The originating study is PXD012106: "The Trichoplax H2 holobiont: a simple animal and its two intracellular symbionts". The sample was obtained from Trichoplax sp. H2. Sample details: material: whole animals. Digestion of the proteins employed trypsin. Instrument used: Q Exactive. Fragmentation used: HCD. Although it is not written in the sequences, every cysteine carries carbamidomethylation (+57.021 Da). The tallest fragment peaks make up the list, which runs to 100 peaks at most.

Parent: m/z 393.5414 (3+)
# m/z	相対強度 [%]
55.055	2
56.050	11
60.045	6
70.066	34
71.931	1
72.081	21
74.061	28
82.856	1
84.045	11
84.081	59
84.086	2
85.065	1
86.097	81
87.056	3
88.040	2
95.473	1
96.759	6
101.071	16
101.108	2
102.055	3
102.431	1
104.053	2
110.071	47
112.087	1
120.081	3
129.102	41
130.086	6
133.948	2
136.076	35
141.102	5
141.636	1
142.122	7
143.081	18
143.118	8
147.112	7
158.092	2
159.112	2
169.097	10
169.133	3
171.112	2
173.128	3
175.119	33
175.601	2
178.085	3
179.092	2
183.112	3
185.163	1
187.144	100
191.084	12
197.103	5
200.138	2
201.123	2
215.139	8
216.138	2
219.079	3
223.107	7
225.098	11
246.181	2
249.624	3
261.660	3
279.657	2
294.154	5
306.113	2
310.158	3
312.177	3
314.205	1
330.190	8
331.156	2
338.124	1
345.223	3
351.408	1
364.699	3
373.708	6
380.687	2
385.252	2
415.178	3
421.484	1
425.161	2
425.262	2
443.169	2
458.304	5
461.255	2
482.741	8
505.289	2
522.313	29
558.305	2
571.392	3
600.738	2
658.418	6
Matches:
  TLSMSHPLHR, 99%
Modified residues: none
Formula: C50H83N17O14S
Calculated mass: 1177.6026 Da
Matched intensity: 55%
Backbone bonds with an ion: 7 of 9
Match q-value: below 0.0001
Protein: Lipoxygenase domain-containing protein (TRIADDRAFT_63720, B3RR87)
Precursor neutral mass: 1177.602 Da
Peak annotations:
mz,ion
187.144,a2
86.097,imm(L/I)
110.071,imm(H)
70.066,imm(P)
175.119,y1
522.313,y4
74.061,a1
191.084,int. SM-CO
225.098,int. SH
215.139,b2
482.741,y8++
330.190,y5++
373.708,y6++
60.045,imm(S)
197.103,int. SH-CO
364.699,y6-H2O++
261.660,y4++
183.112,int. LS-H2O
312.177,y2
219.079,int. SM
173.128,int. LS-CO
443.169,int. SMSH
104.053,imm(M)
505.289,y4-NH3
158.092,y1-NH3
306.113,int. SMS
201.123,int. LS
425.262,y3
112.087,imm(R-NH3)